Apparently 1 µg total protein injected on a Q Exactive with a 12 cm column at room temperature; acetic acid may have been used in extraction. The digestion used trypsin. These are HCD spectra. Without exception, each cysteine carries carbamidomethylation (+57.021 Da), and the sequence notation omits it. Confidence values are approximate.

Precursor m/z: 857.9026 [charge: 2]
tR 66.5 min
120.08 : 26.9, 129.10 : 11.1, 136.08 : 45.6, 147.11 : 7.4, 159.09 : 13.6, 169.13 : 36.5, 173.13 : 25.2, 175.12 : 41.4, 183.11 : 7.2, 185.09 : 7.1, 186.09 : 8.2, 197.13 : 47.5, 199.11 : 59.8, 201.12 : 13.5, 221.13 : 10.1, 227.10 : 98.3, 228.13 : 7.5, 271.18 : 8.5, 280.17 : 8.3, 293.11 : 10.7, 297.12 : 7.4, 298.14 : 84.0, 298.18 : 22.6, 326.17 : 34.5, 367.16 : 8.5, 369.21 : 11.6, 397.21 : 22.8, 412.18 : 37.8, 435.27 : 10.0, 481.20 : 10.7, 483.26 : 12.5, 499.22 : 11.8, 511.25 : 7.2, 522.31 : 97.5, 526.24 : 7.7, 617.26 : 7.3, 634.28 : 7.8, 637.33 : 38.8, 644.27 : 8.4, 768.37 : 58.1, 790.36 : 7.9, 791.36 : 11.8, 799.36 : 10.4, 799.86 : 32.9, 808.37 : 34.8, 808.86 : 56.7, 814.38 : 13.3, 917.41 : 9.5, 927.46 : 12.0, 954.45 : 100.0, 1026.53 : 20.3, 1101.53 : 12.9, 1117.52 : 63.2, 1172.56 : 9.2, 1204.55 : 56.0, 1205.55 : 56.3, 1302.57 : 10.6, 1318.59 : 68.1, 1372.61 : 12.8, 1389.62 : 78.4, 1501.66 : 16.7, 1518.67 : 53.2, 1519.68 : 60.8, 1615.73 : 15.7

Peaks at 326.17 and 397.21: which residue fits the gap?
Peak-to-peak difference 71.04; matches alanine (A), residue mass 71.04.

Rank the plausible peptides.
VPEANSYWMDSFIR
Confidence: 99%

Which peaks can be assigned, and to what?
120.08 immonium F, 136.08 immonium Y, 159.09 immonium W, 169.13 a(2), 175.12 y(1), 186.09 internal AN, 197.13 b(2), 199.11 internal PE-CO, 227.10 internal PE, 271.18 y(2)-NH3, 298.14 internal PEA, 298.18 a(3), 326.17 b(3), 369.21 a(4), 397.21 b(4), 412.18 internal PEAN, 435.27 y(3), 483.26 a(5), 499.22 internal PEANS, 511.25 b(5), 522.31 y(4), 637.33 y(5), 768.37 y(6), 799.36 y(13)-H2O^2+, 799.86 y(13)-NH3^2+, 808.37 y(13)^2+, 808.86 y(13)^2+ isotope, 954.45 y(7), 1117.52 y(8), 1204.55 y(9), 1205.55 y(9) isotope, 1318.59 y(10), 1372.61 y(11)-NH3, 1389.62 y(11), 1518.67 y(12), 1519.68 y(12) isotope, 1615.73 y(13)

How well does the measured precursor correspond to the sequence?
Calculated m/z: 857.8983; error: +5.0 ppm.

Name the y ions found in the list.
y1, y3, y4, y5, y6, y7, y8, y9, y10, y11, y12 and y13.